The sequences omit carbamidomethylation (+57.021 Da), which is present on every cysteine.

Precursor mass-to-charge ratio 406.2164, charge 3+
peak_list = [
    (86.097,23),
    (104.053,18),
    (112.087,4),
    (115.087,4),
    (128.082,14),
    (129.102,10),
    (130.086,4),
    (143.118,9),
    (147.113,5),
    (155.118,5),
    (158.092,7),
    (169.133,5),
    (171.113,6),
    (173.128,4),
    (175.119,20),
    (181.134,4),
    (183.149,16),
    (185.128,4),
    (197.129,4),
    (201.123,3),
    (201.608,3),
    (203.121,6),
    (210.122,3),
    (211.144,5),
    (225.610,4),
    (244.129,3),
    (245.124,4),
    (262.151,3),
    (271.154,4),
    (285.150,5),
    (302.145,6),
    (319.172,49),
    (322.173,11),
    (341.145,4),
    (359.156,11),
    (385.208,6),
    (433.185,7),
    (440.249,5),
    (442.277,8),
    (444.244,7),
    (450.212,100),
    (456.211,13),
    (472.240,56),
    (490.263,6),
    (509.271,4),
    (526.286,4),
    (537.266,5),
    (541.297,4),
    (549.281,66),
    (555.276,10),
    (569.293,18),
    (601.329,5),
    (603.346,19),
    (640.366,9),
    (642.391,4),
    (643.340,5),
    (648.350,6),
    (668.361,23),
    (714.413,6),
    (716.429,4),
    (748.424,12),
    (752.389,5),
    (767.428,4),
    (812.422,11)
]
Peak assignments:
86.097 L/I immonium
104.053 M immonium
112.087 R-NH3 immonium
158.092 y1-NH3
169.133 internal PV-CO
175.119 y1
183.149 internal IP-CO
197.129 internal PV
211.144 internal IP
225.610 y4^2
244.129 b2
245.124 y2-NH3
262.151 y2
285.150 b5^2
302.145 y3-NH3
319.172 y3
341.145 b3-H2O
359.156 b3
433.185 y4-NH3
444.244 a4
450.212 y4
472.240 b4
541.297 a5
549.281 y5
569.293 b5
640.366 a6
648.350 y6
668.361 b6
767.428 b7
Best match: DKDIPVVMGSR
Match probability: 0.99
PTMs: none | Molecular formula: C51H89N15O17S | Intensity explained: 68% | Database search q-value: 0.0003 | Observed mass: 1215.627 Da

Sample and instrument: Sample origin: Candidatus Nitrosocaldus cavascurensis. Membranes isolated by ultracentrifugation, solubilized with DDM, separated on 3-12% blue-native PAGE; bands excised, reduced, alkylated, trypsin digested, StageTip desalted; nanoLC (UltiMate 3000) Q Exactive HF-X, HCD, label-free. Sample conditions: material: cell membrane fraction; medium: freshwater medium with 1 mM ammonium chloride and 1 mM pyruvate; setting: bioreactor batch culture at 68 °C, pH 7.0; extract: n-dodecyl-beta-D-maltoside solubilized membrane proteins, blue-native PAGE gel bands. Proteins were digested with trypsin. Charge deconvolution was applied to those fragments whose charge was readable.